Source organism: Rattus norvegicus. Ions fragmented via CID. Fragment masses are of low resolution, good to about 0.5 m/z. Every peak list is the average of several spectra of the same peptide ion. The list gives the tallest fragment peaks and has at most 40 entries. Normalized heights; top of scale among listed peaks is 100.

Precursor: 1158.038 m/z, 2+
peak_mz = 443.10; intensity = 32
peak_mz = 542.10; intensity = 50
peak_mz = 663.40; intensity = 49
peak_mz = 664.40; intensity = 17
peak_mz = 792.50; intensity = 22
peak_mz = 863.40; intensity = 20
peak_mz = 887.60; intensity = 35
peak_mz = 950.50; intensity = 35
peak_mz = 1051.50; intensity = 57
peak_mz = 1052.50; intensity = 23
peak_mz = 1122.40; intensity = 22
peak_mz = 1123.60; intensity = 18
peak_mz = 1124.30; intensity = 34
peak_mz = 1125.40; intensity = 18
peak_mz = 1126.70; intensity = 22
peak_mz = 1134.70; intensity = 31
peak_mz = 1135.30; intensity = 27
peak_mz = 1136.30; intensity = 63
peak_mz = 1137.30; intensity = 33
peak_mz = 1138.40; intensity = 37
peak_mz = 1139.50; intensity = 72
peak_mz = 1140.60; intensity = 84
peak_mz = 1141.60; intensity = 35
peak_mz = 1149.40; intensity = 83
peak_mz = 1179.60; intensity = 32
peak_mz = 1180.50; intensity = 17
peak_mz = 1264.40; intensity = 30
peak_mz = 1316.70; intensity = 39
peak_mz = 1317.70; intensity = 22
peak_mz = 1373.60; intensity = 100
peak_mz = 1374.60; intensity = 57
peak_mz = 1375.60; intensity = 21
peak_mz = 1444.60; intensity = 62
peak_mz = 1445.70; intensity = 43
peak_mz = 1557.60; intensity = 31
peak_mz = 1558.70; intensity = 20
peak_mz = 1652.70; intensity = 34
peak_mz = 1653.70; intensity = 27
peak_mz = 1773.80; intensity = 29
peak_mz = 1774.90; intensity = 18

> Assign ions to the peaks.
663.40 y6, 792.50 y7 +E, 863.40 y8 +A, 950.50 y9 +S, 1051.50 y10 +T, 1179.60 y11 +Q, 1316.70 y12 +H, 1373.60 y13 +G, 1444.60 y14 +A, 1557.60 y15 +L, 1773.80 y17 +SE, 887.60 y17++, 443.10 b4, 542.10 b5 +V, 1136.30 b11, 1264.40 b12 +Q, 1652.70 b16, 1149.40 precursor-H2O++, 664.40 y6 13C, 1052.50 y10 13C, 1137.30 b11 13C, 1180.50 y11 13C, 1317.70 y12 13C, 1374.60 y13 13C, 1445.70 y14 13C, 1558.70 y15 13C, 1653.70 b16 13C, 1774.90 y17 13C

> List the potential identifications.
Q(-17.03)PYAVSELAGHQTSAESWGTGR (prob. 0.99)

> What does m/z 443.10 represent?
m/z 443.10 is identified as b4, representing the first 4 residues (QPYA), charge 1+.

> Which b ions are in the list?
b4, b5, b11, b12 and b16.

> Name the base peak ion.
Assignment for m/z 1373.60: y13, i.e. the last 13 residues (GHQTSAESWGTGR), charge 1+.